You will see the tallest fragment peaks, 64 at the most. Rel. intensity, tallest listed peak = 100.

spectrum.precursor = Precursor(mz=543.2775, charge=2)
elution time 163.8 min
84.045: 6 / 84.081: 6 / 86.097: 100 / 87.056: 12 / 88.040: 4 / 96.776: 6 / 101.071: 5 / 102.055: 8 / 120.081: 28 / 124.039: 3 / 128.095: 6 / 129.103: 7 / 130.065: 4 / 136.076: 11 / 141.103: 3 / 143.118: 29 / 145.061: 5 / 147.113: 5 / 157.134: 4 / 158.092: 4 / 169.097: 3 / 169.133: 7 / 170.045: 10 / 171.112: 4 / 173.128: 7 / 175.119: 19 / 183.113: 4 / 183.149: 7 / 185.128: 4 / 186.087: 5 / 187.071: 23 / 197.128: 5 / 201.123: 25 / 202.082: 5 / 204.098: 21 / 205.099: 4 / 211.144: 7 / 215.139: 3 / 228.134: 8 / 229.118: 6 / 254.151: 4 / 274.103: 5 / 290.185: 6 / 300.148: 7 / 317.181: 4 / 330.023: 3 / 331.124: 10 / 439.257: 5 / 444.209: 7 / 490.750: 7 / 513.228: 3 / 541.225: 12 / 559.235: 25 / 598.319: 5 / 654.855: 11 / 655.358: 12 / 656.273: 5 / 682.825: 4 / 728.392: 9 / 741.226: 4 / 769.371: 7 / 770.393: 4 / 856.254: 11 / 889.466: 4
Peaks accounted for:
| m/z | ion |
|---|---|
| 204.10 | y2 |
| 317.18 | y3 |
| 145.06 | b1 |
| 202.08 | b2 |
| 331.12 | b3 |
| 444.21 | b4 |
| 559.24 | b5 |
| 769.37 | b7 |
| 186.09 | y2-H2O |
| 187.07 | y2-NH3 |
| 541.23 | b5-H2O |
| 439.26 | internal LDPL |
| 84.05 | immonium E-H2O |
| 86.10 | immonium L/I |
| 87.06 | immonium N |
| 88.04 | immonium D |
| 102.06 | immonium E |
| 205.10 | y2 M+1 |
Call: [Carbamidomethyl]-SGELDPLLNA (high, 85%)
Chemical formula: C46H76N12O18 | Calculated mass: 1084.5401 Da | Precursor mass error: +0.4 ppm | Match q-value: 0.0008 | Precursor neutral mass: 1084.540 Da | Stretches of unproven order: P6-L7, N9-A10

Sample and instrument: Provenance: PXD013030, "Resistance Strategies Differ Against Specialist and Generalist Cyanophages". The sample: organism: Synechococcus; treatment: cyanophage infection. Cleavage enzyme: trypsin. The measurements used Q Exactive as the mass spectrometer and HCD for fragmentation.